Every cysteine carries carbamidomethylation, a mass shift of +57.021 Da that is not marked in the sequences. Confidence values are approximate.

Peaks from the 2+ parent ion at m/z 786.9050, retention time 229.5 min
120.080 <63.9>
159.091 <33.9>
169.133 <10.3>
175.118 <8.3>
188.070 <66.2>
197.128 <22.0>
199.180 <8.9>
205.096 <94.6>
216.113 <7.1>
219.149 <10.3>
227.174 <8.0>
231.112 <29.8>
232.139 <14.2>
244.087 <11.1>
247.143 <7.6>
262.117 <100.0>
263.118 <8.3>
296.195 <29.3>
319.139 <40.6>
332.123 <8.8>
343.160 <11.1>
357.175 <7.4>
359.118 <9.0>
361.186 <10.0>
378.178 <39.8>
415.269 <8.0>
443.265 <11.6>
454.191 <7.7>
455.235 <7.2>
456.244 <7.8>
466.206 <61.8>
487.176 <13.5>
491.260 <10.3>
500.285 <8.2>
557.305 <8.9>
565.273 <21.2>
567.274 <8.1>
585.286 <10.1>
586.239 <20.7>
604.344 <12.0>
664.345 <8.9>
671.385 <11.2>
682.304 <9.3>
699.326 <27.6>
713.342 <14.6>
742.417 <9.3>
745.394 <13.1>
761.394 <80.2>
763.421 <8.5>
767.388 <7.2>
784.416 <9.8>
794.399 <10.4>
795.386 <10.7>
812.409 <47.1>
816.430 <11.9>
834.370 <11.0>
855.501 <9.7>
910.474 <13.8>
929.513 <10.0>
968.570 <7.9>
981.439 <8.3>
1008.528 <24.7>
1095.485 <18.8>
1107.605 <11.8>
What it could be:
* LIDQDQVPVVFGGW (confident, 99%)
PTMs: none
Molecular formula: C74H109N17O21
Theoretical neutral mass: 1571.7984 Da
Mass error: -1.9 ppm
Neutral mass: 1571.795 Da
Termini: one end was not made by the enzyme
Fragment annotation:
120.080 imm F
159.091 imm W
169.133 internal VP-CO
197.128 internal VP
199.180 a2
205.096 y1
219.149 internal VF-CO
227.174 b2
247.143 internal VF
262.117 y2
296.195 internal VPV
319.139 y3
343.160 internal DQV
357.175 internal IDQ
359.118 internal DQD
361.186 internal VFGG
443.265 internal PVVF
466.206 y4
487.176 internal DQDQ
500.285 internal PVVFG
557.305 internal PVVFGG
565.273 y5
567.274 b5-H2O
585.286 b5
664.345 y6
713.342 b6
761.394 y7
784.416 a7
794.399 b7-H2O
795.386 b7-NH3
812.409 b7
1008.528 b9
1107.605 b10

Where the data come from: Conditions of this sample: organism: Synechococcus; treatment: cyanophage infection. Digest: trypsin. Run on Q Exactive, fragmented with HCD.